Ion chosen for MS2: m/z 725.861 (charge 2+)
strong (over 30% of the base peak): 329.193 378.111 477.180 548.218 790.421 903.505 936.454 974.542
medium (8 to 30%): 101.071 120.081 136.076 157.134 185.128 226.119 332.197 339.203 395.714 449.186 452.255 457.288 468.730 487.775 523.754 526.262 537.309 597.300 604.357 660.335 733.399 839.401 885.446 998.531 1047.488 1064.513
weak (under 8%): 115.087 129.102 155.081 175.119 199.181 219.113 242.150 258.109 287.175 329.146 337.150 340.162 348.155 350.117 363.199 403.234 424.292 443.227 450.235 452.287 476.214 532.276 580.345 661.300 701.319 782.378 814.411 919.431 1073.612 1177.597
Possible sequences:
  C(pyrocam)AYVAIGEFKPGR	0.70
  something unlisted	0.30
Observed mass: 1449.707 Da
Fragment ions: 120.08 imm. F, 136.08 imm. Y, 155.08 PG internal, 157.13 AI-28 internal, 175.12 y1, 185.13 AI internal, 242.15 AIG internal, 329.19 y3, 350.12 a3, 378.11 b3, 395.71 y7^2, 449.19 a4, 452.26 y8^2, 457.29 y4, 477.18 b4, 487.78 y9^2, 537.31 y10^2, 548.22 b5, 604.36 y5, 661.30 b6, 733.40 y6, 790.42 y7, 903.51 y8, 974.54 y9, 1073.61 y10

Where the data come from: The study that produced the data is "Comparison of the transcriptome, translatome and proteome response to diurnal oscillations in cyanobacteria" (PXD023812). Material from Synechocystis sp. PCC 6803 substr. GT-I was analysed. The study asks why oscillating transcription under day-night cycles does not translate into oscillating protein levels in cyanobacteria. Synechocystis sp. PCC 6803 was grown in a turbidostat photobioreactor under an artificial sinusoidal day-night light regime and sampled at five diurnal time points in duplicate. The runs are the shotgun proteomics layer of a transcriptome, translatome and proteome comparison. The digest was prepared with trypsin. Instrument = Q Exactive HF; fragmentation = HCD.